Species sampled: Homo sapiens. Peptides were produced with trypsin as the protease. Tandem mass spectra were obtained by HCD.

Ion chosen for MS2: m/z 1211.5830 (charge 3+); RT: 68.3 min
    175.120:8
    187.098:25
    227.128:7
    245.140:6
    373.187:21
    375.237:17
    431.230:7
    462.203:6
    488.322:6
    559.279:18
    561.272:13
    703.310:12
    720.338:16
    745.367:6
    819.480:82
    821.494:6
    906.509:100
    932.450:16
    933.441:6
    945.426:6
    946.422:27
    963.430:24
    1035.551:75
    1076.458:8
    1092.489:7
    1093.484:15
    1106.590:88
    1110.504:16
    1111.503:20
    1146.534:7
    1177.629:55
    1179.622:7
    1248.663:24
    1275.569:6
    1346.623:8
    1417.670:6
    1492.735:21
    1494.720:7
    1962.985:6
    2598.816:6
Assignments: [(175.120, "y1"), (375.237, "y3"), (488.322, "y4"), (819.480, "y7"), (906.509, "y8"), (1035.551, "y9"), (1106.590, "y10"), (1177.629, "y11"), (1248.663, "y12"), (1492.735, "y14"), (1962.985, "y18"), (720.338, "b7"), (963.430, "b9"), (1110.504, "b10"), (703.310, "b7-NH3"), (945.426, "b9-H2O"), (1092.489, "b10-H2O"), (1093.484, "b10-NH3"), (462.203, "int PSNY"), (561.272, "int PSNYV"), (1111.503, "b10 isotope")]
Suggested sequence: GSYNGQIGWFPSNYVLEEVDEAAAESPSFLSLR, fairly high, 90%
Mods: none
Molecular formula: C164H238N40O54
Share of listed intensity explained: 76%
Backbone bonds with an ion: 14 of 32
Protein: Cytoplasmic protein NCK2 (NCK2, O43639)
Position in protein: 151-183
Protein's organism: Homo sapiens
Residues whose order the peaks leave open: G1-I7, G8-W9, P11-V15, L16-V19, D20-E21, P27-F29, S31-L32